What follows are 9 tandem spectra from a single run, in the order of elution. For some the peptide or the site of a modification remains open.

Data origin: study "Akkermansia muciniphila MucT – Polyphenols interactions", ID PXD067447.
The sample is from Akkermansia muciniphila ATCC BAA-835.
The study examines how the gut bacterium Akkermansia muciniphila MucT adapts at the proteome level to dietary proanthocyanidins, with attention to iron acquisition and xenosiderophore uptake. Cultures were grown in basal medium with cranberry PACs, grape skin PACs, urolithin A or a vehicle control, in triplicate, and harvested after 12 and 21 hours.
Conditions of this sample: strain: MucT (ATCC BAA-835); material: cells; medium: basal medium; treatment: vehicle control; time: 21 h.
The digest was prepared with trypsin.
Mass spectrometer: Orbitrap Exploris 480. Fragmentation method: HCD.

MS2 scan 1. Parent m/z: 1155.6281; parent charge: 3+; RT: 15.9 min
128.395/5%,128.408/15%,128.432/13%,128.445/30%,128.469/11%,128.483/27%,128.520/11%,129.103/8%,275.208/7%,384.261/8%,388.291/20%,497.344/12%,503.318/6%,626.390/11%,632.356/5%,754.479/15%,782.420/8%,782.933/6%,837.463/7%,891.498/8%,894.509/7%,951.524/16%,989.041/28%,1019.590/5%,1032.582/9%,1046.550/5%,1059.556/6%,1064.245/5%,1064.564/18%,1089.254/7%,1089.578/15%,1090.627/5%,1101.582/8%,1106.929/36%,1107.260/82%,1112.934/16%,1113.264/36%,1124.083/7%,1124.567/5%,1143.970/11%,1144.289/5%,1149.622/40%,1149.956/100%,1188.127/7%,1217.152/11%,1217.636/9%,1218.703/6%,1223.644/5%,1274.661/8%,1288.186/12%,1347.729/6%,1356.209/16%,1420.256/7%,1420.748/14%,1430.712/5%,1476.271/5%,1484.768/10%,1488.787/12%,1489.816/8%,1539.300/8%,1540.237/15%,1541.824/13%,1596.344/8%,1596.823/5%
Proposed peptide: no reliable match

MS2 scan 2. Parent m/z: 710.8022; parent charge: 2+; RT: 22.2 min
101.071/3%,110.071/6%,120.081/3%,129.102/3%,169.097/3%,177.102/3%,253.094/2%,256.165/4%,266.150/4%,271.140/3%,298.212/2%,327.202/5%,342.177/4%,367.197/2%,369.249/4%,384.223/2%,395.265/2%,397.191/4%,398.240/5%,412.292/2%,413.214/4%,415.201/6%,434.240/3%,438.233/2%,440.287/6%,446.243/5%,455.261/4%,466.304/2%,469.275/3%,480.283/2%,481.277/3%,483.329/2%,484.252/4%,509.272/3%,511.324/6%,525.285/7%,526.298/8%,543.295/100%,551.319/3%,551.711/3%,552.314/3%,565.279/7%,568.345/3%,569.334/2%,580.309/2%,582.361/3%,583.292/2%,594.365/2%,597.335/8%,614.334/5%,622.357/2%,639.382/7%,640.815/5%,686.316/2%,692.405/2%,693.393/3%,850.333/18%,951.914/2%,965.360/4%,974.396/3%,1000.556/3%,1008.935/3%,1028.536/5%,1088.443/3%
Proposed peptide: not identified

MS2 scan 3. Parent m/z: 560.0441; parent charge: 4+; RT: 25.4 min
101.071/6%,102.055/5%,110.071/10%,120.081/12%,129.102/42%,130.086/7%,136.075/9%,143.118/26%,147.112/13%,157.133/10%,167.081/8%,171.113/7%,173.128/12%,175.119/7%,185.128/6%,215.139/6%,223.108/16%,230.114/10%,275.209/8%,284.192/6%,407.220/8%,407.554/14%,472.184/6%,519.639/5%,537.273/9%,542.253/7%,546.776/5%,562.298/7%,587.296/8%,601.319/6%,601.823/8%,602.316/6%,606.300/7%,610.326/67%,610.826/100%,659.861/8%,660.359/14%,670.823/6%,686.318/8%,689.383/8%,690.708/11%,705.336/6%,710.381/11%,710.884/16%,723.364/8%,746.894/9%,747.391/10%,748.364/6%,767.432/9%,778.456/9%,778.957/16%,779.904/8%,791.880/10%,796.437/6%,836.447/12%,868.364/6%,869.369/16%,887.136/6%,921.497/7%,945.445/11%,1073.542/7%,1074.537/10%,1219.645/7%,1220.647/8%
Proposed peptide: EMTQLTLTVPYN[Deamidated]DREAVKK (low); EMTQLTITVPYN[Deamidated]DREAVKK (very low)
I/L variants: identical fragment masses.
Fragment assignments, assuming the first: imm. Q = 101.07; a1+ = 102.06; y1-NH3+ = 130.09; imm. Y = 136.08; y1+ = 147.11; y2+ = 275.21; y10+++ = 407.55; b4-H2O+ = 472.18; y9++ = 562.30; y10-H2O++ = 601.82; y10-NH3++ = 602.32; y10++ = 610.83; y11++ = 660.36; b6-H2O+ = 686.32; y12++ = 710.88; y13++ = 767.43; y10+ = 1220.65

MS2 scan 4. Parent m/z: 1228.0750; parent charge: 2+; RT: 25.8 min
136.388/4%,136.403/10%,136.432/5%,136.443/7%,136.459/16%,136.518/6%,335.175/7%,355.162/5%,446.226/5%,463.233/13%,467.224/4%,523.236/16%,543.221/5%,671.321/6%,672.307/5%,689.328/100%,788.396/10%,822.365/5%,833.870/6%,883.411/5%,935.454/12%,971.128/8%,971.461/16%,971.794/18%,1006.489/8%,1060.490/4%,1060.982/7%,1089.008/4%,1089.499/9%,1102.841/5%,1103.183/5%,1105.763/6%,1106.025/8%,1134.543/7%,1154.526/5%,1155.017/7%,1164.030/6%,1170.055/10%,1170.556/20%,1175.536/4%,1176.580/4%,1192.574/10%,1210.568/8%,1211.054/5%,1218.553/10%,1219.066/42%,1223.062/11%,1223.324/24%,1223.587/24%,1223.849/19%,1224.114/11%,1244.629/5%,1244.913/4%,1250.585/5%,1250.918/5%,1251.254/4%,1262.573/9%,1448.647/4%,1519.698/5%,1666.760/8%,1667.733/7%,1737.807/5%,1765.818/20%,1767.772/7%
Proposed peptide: DRNHPCVIAWSSGNEVPEQGMK picked at isotope +1 (very high)
Fragment assignments: y3+ = 335.18; int(PEQ) = 355.16; y4+ = 463.23; b4+ = 523.24; int(PEQGM) = 543.22; y6-H2O+ = 671.32; y6-NH3+ = 672.31; y6+ = 689.33; y7+ = 788.40; b7+ = 822.37; b15++ = 833.87; b16++ = 883.41; b8+ = 935.45; b9+ = 1006.49; b19++ = 1060.49; b19++ 13C = 1060.98; b20++ = 1089.01; b21++ = 1154.53; y21++ = 1170.06; y21++ 13C = 1170.56; y11+ = 1175.54; b10+ = 1192.57; prec-H2O++ = 1218.55; prec-NH3++ = 1219.07; y12+ = 1262.57; y13+ = 1448.65; y14+ = 1519.70; b15+ = 1666.76; a16+ = 1737.81; b16+ = 1765.82

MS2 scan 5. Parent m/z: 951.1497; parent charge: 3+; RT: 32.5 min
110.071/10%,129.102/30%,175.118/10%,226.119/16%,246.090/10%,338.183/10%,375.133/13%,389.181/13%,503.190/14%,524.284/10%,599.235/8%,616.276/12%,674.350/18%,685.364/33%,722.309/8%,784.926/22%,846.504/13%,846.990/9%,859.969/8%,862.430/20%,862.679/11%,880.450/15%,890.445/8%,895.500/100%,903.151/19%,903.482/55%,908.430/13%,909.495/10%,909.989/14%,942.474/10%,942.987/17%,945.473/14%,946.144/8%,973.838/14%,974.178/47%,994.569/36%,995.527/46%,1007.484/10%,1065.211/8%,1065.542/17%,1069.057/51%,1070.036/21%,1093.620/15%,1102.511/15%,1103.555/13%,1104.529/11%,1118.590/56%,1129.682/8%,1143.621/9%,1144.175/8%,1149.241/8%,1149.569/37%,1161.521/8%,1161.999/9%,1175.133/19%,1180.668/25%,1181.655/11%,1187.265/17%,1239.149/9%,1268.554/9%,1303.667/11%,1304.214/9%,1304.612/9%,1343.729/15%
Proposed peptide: C[Propionamide]AEQIVFGDVTSGATGDIKSATNLARR (low)
Fragment assignments: y1+ = 175.12; b2+ = 246.09; b3+ = 375.13; b4+ = 503.19; b5+ = 616.28; y17++ = 859.97; b7+ = 862.43; y18++ = 909.50; y18++ 13C = 909.99; prec-NH3+++ = 945.47; y20++ = 995.53; y21++ = 1069.06; y22++ = 1118.59; y10+ = 1129.68; y23++ = 1175.13; y24++ = 1239.15; y25++ = 1303.67

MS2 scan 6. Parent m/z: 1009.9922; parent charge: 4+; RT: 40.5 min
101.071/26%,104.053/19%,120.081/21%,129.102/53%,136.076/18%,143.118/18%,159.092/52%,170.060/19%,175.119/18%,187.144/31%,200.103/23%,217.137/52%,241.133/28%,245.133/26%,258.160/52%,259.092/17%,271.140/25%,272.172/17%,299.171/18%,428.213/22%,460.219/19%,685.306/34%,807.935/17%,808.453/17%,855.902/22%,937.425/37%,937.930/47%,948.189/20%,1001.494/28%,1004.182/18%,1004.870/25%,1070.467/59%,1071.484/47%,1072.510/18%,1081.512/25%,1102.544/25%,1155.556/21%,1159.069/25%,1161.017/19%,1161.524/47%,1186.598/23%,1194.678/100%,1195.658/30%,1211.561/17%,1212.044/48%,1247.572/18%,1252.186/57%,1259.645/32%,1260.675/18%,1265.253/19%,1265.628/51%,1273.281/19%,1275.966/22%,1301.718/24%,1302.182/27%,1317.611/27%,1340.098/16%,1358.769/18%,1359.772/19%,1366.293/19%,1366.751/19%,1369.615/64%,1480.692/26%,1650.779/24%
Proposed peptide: MLSQLFGNRLVVANATGCSSIYGGNLPTTPWSHDSEGR picked at isotope +1 (very low); MLSQLFGNRLVVAN[Deamidated]ATGCSSIYGGNLPTTPWSHDSEGR (very low); MLSQLFGN[Deamidated]RLVVANATGCSSIYGGNLPTTPWSHDSEGR (very low); MLSQLFGNRLVVANATGCSSIYGGN[Deamidated]LPTTPWSHDSEGR (very low)
Fragment assignments, assuming the first: imm. Q = 101.07; imm. M = 104.05; imm. F = 120.08; imm. Y = 136.08; imm. W = 159.09; y1+ = 175.12; a2+ = 217.14; b2+ = 245.13; b4+ = 460.22; y12++ = 685.31; b15++ = 807.94; y16++ = 855.90; y17++ = 937.43; y17++ 13C = 937.93; y9+ = 1070.47; y22++ = 1161.02; y22++ 13C = 1161.52; y23++ = 1211.56; b12+ = 1358.77; b12+ 13C = 1359.77; y12+ = 1369.62

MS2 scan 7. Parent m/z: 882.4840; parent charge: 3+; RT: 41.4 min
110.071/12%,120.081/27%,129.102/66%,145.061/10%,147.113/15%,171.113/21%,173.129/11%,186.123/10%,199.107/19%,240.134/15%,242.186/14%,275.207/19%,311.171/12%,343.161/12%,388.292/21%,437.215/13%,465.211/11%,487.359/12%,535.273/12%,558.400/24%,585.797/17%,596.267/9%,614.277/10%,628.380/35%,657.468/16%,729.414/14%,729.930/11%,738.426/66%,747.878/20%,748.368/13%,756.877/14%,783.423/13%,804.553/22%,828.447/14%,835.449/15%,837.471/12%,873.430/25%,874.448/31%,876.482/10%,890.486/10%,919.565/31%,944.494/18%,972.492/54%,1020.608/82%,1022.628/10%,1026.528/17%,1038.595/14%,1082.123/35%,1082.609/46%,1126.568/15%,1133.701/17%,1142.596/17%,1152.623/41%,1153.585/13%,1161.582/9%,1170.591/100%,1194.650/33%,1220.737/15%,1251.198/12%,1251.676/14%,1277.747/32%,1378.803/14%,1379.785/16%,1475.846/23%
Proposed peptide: GSLN[Ammonia-loss]GASFRVPTPTGSLTDFVAVLKK (moderate)
Fragment assignments: imm. F = 120.08; y1-H2O+ = 129.10; b2+ = 145.06; y1+ = 147.11; int(VA) = 171.11; int(PT) = 199.11; b3-H2O+ = 240.13; int(LK) = 242.19; y2+ = 275.21; int(PTGS) = 343.16; y3+ = 388.29; b9++ = 437.22; b6-H2O+ = 465.21; y4+ = 487.36; b11++ = 535.27; y5+ = 558.40; b12++ = 585.80; y6+ = 657.47; y14-H2O++ = 729.41; y14++ = 738.43; b16-H2O++ = 747.88; b16-NH3++ = 748.37; b16++ = 756.88; y16++ = 837.47; b9+ = 873.43; prec-H2O+++ = 876.48; y8+ = 919.57; a10+ = 944.49; b10+ = 972.49; y9+ = 1020.61; y19++ = 1038.60; y20++ = 1082.12; y10+ = 1133.70; a12+ = 1142.60; b12+ = 1170.59; y23++ = 1194.65; y11+ = 1220.74; y24++ = 1251.20; y12+ = 1277.75; y13+ = 1378.80; y14+ = 1475.85

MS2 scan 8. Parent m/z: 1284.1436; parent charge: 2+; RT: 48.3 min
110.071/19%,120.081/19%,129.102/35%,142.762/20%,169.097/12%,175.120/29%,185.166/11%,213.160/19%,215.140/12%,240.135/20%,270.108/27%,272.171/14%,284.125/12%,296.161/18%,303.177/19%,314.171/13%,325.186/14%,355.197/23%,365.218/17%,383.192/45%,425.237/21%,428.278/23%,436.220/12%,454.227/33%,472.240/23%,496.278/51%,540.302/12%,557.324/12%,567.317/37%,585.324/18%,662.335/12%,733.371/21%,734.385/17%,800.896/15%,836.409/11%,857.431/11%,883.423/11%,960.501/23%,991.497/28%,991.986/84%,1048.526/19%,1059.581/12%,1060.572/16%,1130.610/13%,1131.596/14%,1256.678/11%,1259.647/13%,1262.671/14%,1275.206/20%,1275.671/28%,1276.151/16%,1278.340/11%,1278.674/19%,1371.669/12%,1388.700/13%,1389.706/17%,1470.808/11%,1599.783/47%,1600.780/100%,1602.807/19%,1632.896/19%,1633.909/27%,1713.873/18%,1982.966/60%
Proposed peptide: ELAASLPGDIPN[Deamidated]EEAVNIANELMR (very high)
Fragment assignments: y1+ = 175.12; a2+ = 215.14; int(PGD) = 270.11; b3-H2O+ = 296.16; b3+ = 314.17; b5-H2O+ = 454.23; b5+ = 472.24; b6-H2O+ = 567.32; b6+ = 585.32; y5+ = 662.34; y6+ = 733.37; y14++ = 800.90; b9-H2O+ = 836.41; y15++ = 857.43; y8+ = 960.50; y18++ = 991.99; y19++ = 1048.53; y9+ = 1059.58; y10+ = 1130.61; y11+ = 1259.65; y12-NH3+ = 1371.67; y12+ = 1388.70; y12+ 13C = 1389.71; y14+ = 1600.78; y15+ = 1713.87; y18+ = 1982.97

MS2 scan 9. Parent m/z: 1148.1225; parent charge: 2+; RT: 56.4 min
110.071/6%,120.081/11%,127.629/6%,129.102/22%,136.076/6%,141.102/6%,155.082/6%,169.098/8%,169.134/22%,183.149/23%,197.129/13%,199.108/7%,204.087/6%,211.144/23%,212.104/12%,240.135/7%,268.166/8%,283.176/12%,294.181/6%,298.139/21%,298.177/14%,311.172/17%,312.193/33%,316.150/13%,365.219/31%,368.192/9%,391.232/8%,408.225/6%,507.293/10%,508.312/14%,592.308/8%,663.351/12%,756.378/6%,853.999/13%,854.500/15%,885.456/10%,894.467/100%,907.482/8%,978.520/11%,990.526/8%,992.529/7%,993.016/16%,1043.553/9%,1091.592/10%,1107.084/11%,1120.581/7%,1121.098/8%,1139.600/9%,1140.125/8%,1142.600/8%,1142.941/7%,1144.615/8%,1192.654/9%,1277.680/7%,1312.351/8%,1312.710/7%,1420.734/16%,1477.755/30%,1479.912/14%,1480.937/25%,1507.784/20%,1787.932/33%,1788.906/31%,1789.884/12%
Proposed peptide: [Delta:H(2)C(2)]-AITPVPGGVGPMTIAMLMANTVK (low)
Fragment assignments: y1-H2O+ = 129.10; int(PG) = 155.08; int(PV-CO) = 169.13; a2+ = 183.15; int(PV) = 197.13; int(TP) = 199.11; b2+ = 211.14; int(PGG) = 212.10; b3-H2O+ = 294.18; int(TPV) = 298.18; int(VPGG) = 311.17; b3+ = 312.19; int(PGGVG) = 368.19; b4-H2O+ = 391.23; int(PVPGG) = 408.23; int(PVPGGV) = 507.29; b5+ = 508.31; y6+ = 663.35; y18-H2O++ = 885.46; y18++ = 894.47; y8+ = 907.48; y9+ = 978.52; y20++ = 992.53; y10+ = 1091.59; prec-NH3++ = 1139.60; y11+ = 1192.65; y13+ = 1420.73; y14+ = 1477.76; y18+ = 1787.93